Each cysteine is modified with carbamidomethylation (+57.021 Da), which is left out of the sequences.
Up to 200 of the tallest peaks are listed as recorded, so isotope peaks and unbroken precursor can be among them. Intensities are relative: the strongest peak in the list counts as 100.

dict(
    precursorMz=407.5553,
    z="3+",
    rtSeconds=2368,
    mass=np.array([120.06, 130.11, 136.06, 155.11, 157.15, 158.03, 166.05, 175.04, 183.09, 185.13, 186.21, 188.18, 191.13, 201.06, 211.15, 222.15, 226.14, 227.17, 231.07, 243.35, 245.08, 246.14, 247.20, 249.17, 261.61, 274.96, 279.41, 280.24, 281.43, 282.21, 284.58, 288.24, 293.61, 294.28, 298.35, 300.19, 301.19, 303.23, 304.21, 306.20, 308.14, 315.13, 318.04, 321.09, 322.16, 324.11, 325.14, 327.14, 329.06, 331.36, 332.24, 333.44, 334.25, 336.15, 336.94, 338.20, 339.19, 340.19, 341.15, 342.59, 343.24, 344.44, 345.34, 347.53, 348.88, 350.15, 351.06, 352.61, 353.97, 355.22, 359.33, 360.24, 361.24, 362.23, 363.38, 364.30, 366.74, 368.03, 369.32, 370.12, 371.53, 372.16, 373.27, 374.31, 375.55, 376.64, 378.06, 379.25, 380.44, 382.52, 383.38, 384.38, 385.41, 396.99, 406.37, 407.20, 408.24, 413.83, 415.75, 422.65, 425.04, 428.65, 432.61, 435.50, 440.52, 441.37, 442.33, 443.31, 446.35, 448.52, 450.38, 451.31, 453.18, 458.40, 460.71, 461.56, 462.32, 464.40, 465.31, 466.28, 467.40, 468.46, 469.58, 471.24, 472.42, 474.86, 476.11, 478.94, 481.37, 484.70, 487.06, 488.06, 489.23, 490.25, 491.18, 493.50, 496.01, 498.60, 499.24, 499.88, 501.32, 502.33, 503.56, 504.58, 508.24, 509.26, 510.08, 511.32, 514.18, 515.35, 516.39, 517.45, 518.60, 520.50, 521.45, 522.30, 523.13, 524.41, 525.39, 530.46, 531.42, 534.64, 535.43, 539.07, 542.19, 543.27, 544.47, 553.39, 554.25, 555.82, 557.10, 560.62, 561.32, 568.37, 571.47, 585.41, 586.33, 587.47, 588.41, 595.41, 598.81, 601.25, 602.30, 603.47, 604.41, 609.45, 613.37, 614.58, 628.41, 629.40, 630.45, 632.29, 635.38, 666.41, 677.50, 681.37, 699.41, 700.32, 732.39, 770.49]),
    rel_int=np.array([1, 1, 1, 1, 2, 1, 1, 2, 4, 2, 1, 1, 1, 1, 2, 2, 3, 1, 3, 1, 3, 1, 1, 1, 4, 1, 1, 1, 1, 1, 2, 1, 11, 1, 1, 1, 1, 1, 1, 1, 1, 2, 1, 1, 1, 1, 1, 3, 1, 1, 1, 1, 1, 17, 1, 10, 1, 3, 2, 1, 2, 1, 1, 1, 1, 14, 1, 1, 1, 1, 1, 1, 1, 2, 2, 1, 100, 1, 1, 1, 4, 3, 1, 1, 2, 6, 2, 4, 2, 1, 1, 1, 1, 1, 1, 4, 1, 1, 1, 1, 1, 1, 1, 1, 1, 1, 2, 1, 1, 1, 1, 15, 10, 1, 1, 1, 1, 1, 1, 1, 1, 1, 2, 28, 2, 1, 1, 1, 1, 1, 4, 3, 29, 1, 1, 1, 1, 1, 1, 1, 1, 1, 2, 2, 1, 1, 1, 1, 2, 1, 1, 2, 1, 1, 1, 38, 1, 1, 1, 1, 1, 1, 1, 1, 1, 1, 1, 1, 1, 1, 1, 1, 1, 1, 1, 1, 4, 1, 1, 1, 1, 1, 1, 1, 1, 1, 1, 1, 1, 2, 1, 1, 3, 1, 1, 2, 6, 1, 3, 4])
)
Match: (+27.99)-HHSVPIAIYR
Confidence in the match: 85%
Runners-up: none
Elemental formula: C56H85N17O14
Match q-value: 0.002
Measured neutral mass: 1219.644 Da
Residues whose order the peaks leave open: H1-V4, Y9-R10
Labelled peaks: 338.20 [y2], 451.31 [y3], 226.14 [y3^2+], 522.30 [y4], 635.38 [y5], 732.39 [y6], 366.74 [y6^2+], 489.23 [b4], 586.33 [b5], 293.61 [b5^2+], 699.41 [b6], 350.15 [b6^2+], 770.49 [b7], 372.16 [b3-H2O], 471.24 [b4-H2O], 373.27 [b3-H2O isotope], 472.42 [b4-H2O isotope], 490.25 [b4 isotope], 523.13 [y4 isotope], 587.47 [b5 isotope], 700.32 [b6 isotope]

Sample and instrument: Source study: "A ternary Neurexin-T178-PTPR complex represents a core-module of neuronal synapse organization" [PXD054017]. Organisms in this study: Mus musculus and Rattus norvegicus. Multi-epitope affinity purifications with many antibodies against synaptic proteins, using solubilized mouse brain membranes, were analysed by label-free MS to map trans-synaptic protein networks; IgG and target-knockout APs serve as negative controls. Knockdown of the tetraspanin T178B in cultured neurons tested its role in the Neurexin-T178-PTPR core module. Sample conditions: material: brain membrane fraction; treatment: affinity purification with anti-NRX1A; method: Orbitrap Elite, CID top10. Proteins were proteolysed with trypsin. Fragmentation used: CID. Fragment m/z values are accurate only to about 0.5.